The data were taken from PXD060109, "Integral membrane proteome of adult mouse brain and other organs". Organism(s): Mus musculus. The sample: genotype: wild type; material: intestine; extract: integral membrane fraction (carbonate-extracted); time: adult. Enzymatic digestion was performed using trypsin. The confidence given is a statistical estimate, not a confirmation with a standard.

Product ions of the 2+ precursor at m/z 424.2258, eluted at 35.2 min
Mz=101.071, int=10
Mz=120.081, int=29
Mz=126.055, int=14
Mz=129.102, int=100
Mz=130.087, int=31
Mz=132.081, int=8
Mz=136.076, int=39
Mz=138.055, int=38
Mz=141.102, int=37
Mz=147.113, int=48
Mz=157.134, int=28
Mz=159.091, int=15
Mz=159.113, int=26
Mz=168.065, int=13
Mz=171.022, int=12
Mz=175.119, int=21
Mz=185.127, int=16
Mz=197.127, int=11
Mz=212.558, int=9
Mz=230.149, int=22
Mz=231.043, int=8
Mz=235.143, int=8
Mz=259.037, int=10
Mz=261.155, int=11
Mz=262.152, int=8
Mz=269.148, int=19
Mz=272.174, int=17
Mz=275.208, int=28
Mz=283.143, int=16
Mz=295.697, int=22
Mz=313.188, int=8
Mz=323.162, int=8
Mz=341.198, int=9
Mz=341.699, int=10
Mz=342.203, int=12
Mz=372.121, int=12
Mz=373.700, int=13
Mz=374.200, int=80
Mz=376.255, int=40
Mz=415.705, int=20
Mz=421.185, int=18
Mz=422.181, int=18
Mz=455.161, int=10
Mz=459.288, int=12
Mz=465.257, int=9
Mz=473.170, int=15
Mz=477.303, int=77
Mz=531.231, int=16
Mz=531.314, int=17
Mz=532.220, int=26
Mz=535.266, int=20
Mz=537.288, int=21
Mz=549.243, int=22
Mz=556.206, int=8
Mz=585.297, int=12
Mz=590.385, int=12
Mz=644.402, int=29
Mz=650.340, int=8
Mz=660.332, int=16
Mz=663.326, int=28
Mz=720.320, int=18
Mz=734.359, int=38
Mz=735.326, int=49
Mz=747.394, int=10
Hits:
1) IAQLC[Carbamidomethyl]SR	confident
Mods: carbamidomethylation on C5
Chemical formula: C34H62N12O11S
Mass error: -1.3 ppm
Explained intensity: 15%
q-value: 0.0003
Measured neutral mass: 846.437 Da
Peaks accounted for:
| m/z | ion |
|---|---|
| 101.071 | imm. Q |
| 157.134 | a2 |
| 175.119 | y1 |
| 185.127 | b2 |
| 262.152 | y2 |
| 313.188 | b3 |
| 323.162 | y5-H2O^2 |
| 422.181 | y3 |
| 535.266 | y4 |
| 663.326 | y5 |
| 734.359 | y6 |